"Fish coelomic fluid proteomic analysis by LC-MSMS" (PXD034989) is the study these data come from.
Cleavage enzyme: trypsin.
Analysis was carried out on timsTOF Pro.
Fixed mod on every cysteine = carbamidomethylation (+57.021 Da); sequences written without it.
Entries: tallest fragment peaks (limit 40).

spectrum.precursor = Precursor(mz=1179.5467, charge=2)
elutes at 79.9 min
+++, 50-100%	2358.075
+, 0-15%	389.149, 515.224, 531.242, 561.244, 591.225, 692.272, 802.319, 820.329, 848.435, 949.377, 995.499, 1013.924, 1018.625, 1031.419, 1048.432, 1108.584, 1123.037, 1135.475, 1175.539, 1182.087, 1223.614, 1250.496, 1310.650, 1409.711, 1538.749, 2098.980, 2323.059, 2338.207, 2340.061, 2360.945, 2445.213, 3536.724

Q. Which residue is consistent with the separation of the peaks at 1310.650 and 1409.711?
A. They sit 99.061 apart, and that matches valine (V) (residue mass 99.068).

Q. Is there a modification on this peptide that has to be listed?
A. No modifications to list.

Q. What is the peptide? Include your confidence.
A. MQEAMTQEVSDIFSDTTTPVK (confident)

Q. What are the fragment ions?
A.
- 389.15: b3
- 591.23: b5
- 692.27: b6
- 802.32: b7-H2O
- 820.33: b7
- 848.44: y8
- 949.38: b8
- 995.50: y9
- 1031.42: b9-NH3
- 1048.43: b9
- 1108.58: y10
- 1135.48: b10
- 1223.61: y11
- 1250.50: b11
- 1310.65: y12
- 1409.71: y13
- 1538.75: y14
- 2098.98: y19
- 2358.08: parent